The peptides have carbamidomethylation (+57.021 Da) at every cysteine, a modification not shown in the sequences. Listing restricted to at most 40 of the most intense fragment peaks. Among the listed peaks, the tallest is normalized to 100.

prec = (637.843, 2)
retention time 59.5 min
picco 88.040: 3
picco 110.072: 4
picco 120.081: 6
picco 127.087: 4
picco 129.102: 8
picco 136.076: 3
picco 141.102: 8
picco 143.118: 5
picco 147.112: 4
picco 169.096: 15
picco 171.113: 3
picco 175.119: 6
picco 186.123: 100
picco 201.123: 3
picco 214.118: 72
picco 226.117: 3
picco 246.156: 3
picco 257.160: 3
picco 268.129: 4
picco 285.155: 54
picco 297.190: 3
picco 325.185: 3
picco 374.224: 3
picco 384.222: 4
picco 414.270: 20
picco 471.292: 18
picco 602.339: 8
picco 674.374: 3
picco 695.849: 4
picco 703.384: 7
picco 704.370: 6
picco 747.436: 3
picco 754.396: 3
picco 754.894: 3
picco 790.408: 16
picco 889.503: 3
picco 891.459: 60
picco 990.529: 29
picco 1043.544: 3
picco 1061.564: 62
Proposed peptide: NVAVTSTMGPGIK
Chance of being right: 99%
Molecular formula: C54H95N15O18S
Monoisotopic mass: 1273.6700 Da
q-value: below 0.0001
Source protein: Large ribosomal subunit protein uL1 (rplA, A0ABM5M3P5)
Residues: 211-223
Protein's organism: Bacillus atrophaeus
Measured neutral mass: 1273.671 Da
Fragment ions:
picco 88.040: 3 (none)
picco 110.072: 4 (none)
picco 120.081: 6 (none)
picco 127.087: 4 (none)
picco 129.102: 8 (y1-H2O)
picco 136.076: 3 (none)
picco 141.102: 8 (none)
picco 143.118: 5 (int(VA-CO))
picco 147.112: 4 (y1)
picco 169.096: 15 (none)
picco 171.113: 3 (int(VA))
picco 175.119: 6 (none)
picco 186.123: 100 (a2)
picco 201.123: 3 (int(VT))
picco 214.118: 72 (b2)
picco 226.117: 3 (none)
picco 246.156: 3 (none)
picco 257.160: 3 (a3)
picco 268.129: 4 (b3-NH3)
picco 285.155: 54 (b3)
picco 297.190: 3 (none)
picco 325.185: 3 (int(GPGI))
picco 374.224: 3 (none)
picco 384.222: 4 (b4)
picco 414.270: 20 (y4)
picco 471.292: 18 (y5)
picco 602.339: 8 (none)
picco 674.374: 3 (none)
picco 695.849: 4 (none)
picco 703.384: 7 (y7)
picco 704.370: 6 (none)
picco 747.436: 3 (none)
picco 754.396: 3 (none)
picco 754.894: 3 (none)
picco 790.408: 16 (y8)
picco 889.503: 3 (none)
picco 891.459: 60 (y9)
picco 990.529: 29 (y10)
picco 1043.544: 3 (y11-H2O)
picco 1061.564: 62 (y11)

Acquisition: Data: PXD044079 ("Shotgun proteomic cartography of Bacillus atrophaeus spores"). The sample under study is from Bacillus atrophaeus ATCC 9372. The sample: strain: ATCC 9372; material: spores; extract: SDS-PAGE single band, trypsin digest. Protease for the digest: trypsin. Data were collected on Q Exactive HF.